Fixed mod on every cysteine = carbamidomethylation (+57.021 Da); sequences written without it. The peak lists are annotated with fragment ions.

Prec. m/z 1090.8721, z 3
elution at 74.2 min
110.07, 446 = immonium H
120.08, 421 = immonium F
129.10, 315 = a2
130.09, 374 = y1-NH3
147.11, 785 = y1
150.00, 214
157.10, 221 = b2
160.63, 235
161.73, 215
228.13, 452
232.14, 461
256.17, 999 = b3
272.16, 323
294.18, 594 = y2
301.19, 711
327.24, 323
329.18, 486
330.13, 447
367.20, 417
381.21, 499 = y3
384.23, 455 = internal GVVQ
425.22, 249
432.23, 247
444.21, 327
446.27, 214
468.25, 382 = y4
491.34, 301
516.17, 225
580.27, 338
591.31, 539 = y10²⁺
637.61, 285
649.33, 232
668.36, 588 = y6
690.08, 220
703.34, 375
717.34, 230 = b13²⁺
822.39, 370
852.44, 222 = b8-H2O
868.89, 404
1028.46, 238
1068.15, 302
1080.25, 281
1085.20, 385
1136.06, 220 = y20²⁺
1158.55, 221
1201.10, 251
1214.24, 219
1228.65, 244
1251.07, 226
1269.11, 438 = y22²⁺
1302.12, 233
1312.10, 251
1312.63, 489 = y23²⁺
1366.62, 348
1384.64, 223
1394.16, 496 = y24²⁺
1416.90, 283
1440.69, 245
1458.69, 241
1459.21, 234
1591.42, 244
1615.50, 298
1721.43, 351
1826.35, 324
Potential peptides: {"VGVVQYSHEGTFEAIQLDDERIDSLSSFK at M+1": "90%"}
Modifications: none | Molecular formula: C144H221N37O50 | Theoretical neutral mass: 3268.5888 Da | Intensity explained: 39% | From protein: Collagen alpha-2(VI) chain (COL6A2, P12110) | Species: Homo sapiens | Precursor neutral mass: 3269.594 Da (M+1 peak) | Stretches of unproven order: V1-G2, V4-Q5, H8-E9, G10-E13, A14-D19, E20-D23, S24-L25

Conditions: The sample was obtained from Homo sapiens. Sample details: clinical group: histologically normal; time: adult; material: colon; extract: basic reversed-phase peptide fractionation; method: basic reversed-phase fractionation, LTQ Orbitrap Elite; fraction: 13. Enzymatic digestion was performed using trypsin. Precursors were fragmented using HCD.